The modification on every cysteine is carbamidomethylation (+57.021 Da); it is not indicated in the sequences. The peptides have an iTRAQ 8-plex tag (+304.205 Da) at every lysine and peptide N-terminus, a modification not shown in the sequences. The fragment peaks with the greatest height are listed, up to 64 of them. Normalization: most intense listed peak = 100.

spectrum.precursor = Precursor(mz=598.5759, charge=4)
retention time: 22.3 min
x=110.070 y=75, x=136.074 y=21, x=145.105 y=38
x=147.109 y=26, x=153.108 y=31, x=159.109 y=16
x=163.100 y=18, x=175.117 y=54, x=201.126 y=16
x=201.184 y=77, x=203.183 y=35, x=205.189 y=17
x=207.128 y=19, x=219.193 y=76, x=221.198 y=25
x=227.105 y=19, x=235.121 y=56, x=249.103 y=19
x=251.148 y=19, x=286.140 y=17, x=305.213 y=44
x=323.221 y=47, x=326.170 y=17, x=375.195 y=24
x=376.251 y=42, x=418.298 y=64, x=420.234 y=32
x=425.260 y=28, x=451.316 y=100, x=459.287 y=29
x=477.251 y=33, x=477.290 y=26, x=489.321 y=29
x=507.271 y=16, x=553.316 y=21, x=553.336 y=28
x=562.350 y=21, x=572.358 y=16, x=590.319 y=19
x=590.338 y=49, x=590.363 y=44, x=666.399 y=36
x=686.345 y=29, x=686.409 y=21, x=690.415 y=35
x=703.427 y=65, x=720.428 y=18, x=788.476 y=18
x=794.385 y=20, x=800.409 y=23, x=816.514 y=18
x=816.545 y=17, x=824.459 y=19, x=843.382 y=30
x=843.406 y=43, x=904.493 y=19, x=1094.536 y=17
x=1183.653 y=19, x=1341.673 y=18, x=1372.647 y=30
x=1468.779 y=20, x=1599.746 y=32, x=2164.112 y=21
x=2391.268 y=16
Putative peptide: N[+0.9840]GLLLPHTTTDQELQHLR, secure, 99%
Modified residues: deamidation on N1
Chemical formula: C97[13C]7H171N30[15N]O33
Calculated mass: 2390.2861 Da
Error: -4.8 ppm
Explained intensity: 28%
Source protein: Eukaryotic translation initiation factor 6 (EIF6, A0A445D592)
Taxon: Arachis hypogaea
Order not shown by the fragments: P6-H7, T8-D11, Q12-E13, H16-L17
Assigned peaks:
x=110.070 y=75 <immonium H>, x=136.074 y=21 <unassigned>, x=145.105 y=38 <unassigned>
x=147.109 y=26 <unassigned>, x=153.108 y=31 <unassigned>, x=159.109 y=16 <unassigned>
x=163.100 y=18 <unassigned>, x=175.117 y=54 <y1>, x=201.126 y=16 <unassigned>
x=201.184 y=77 <unassigned>, x=203.183 y=35 <unassigned>, x=205.189 y=17 <unassigned>
x=207.128 y=19 <unassigned>, x=219.193 y=76 <unassigned>, x=221.198 y=25 <unassigned>
x=227.105 y=19 <unassigned>, x=235.121 y=56 <unassigned>, x=249.103 y=19 <unassigned>
x=251.148 y=19 <unassigned>, x=286.140 y=17 <unassigned>, x=305.213 y=44 <cleaved tag>
x=323.221 y=47 <unassigned>, x=326.170 y=17 <unassigned>, x=375.195 y=24 <unassigned>
x=376.251 y=42 <unassigned>, x=418.298 y=64 <unassigned>, x=420.234 y=32 <b1>
x=425.260 y=28 <y3>, x=451.316 y=100 <unassigned>, x=459.287 y=29 <unassigned>
x=477.251 y=33 <b2>, x=477.290 y=26 <unassigned>, x=489.321 y=29 <unassigned>
x=507.271 y=16 <unassigned>, x=553.316 y=21 <y4>, x=553.336 y=28 <unassigned>
x=562.350 y=21 <a3>, x=572.358 y=16 <unassigned>, x=590.319 y=19 <unassigned>
x=590.338 y=49 <b3>, x=590.363 y=44 <unassigned>, x=666.399 y=36 <y5>
x=686.345 y=29 <unassigned>, x=686.409 y=21 <b4-17>, x=690.415 y=35 <unassigned>
x=703.427 y=65 <b4>, x=720.428 y=18 <unassigned>, x=788.476 y=18 <unassigned>
x=794.385 y=20 <unassigned>, x=800.409 y=23 <unassigned>, x=816.514 y=18 <b5>
x=816.545 y=17 <unassigned>, x=824.459 y=19 <unassigned>, x=843.382 y=30 <unassigned>
x=843.406 y=43 <unassigned>, x=904.493 y=19 <unassigned>, x=1094.536 y=17 <unassigned>
x=1183.653 y=19 <unassigned>, x=1341.673 y=18 <y11>, x=1372.647 y=30 <unassigned>
x=1468.779 y=20 <b11>, x=1599.746 y=32 <unassigned>, x=2164.112 y=21 <unassigned>
x=2391.268 y=16 <parent>

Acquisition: Species: Arachis hypogaea. Recorded for this sample: run type: fraction series; material: shell; extract: high-pH reversed-phase peptide fraction; itraq channels: mixed treatment conditions. The peptides come from proteins digested with trypsin. The mass spectrometer was TripleTOF 5600.